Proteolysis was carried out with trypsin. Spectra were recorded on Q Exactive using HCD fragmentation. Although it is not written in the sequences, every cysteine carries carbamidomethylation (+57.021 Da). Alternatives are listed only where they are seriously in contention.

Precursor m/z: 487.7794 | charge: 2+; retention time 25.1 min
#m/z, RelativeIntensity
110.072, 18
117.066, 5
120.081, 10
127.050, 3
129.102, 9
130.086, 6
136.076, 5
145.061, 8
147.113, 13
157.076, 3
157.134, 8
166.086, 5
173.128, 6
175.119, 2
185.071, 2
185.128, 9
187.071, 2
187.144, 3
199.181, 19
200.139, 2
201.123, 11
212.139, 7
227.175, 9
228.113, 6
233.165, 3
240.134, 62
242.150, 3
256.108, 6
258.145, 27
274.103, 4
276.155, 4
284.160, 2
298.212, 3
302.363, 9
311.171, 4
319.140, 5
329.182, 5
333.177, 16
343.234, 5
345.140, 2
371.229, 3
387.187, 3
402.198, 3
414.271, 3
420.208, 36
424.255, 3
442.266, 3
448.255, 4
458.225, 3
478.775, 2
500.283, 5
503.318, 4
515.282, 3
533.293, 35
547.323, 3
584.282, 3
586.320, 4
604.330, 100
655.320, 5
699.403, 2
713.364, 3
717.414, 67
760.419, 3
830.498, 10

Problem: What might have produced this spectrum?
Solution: GSLLALSGEK [0.99]

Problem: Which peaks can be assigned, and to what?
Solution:
- y1, 147.113
- y2, 276.155
- y3, 333.177
- y4, 420.208
- y5, 533.293
- y6, 604.330
- y7, 717.414
- y8, 830.498
- b2, 145.061
- b3, 258.145
- b4, 371.229
- b5, 442.266
- b8, 699.403
- y1-H2O, 129.102
- y1-NH3, 130.086
- y4-H2O, 402.198
- y5-H2O, 515.282
- y6-H2O, 586.320
- b2-H2O, 127.050
- b3-H2O, 240.134
- b5-H2O, 424.255
- a2, 117.066
- a4, 343.234
- a5, 414.271
- p-H2O++, 478.775
- int(LA-CO), 157.134
- int(SL-CO), 173.128
- int(LA), 185.128
- int(GE), 187.071
- int(LL-CO), 199.181
- int(SL), 201.123
- int(LL), 227.175
- int(SGE), 274.103
- int(LLA), 298.212
- int(ALSG), 329.182
- int(LSGE), 387.187

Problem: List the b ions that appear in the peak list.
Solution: b2, b3, b4, b5 and b8.